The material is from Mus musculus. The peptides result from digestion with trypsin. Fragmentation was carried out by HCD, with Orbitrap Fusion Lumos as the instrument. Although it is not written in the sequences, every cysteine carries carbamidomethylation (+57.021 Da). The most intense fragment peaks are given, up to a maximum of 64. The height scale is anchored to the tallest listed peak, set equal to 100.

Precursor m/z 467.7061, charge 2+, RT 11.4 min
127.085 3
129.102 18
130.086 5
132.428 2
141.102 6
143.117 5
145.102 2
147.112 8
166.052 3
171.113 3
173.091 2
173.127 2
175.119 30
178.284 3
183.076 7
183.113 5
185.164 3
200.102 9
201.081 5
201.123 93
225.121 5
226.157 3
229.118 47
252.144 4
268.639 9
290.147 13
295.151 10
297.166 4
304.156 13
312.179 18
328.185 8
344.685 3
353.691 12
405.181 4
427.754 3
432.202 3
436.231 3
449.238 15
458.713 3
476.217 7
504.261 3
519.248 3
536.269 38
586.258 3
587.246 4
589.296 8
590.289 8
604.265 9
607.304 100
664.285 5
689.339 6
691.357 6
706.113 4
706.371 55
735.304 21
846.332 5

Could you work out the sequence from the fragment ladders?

With m/z 467.7061 and charge 2+, the precursor has a neutral mass of 933.398 Da.

Beginning at water plus a proton (19.018), read the y ions from the C-terminus:
y1 175.119: +156.101 = R
y2 290.147: +115.028 = D
y3 405.181: +115.034 = D
y4 476.217: +71.036 = A
y5 604.265: +128.048 = Q
y6 735.304: +131.039 = M
Whole peptide (MH+) minus the last y ion: 199.10 = a gap that may be A + Q (this step gives no order)

What the steps support is {199.10}MQADDR; they leave the rest open.

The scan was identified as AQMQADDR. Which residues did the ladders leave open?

AQ weighs 199.096, for the gap of 199.10.
Peptide mass: 933.397 Da (calculated).

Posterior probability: 99%
Peak annotations: 175.119 [y(1)]; 290.147 [y(2)]; 405.181 [y(3)]; 476.217 [y(4)]; 604.265 [y(5)]; 735.304 [y(6)]; 200.102 [b(2)]; 586.258 [y(5)-H2O]; 587.246 [y(5)-NH3]; 846.332 [y(7)-NH3]; 183.076 [b(2)-NH3]
Probable co-eluting peptide: DLVASHHR (2+, m/z 467.75): 229.118 [b(2)]; 312.179 [y(2)]; 328.185 [b(3)]; 449.238 [y(3)]; 536.269 [y(4)]; 607.304 [y(5)]; 706.371 [y(6)]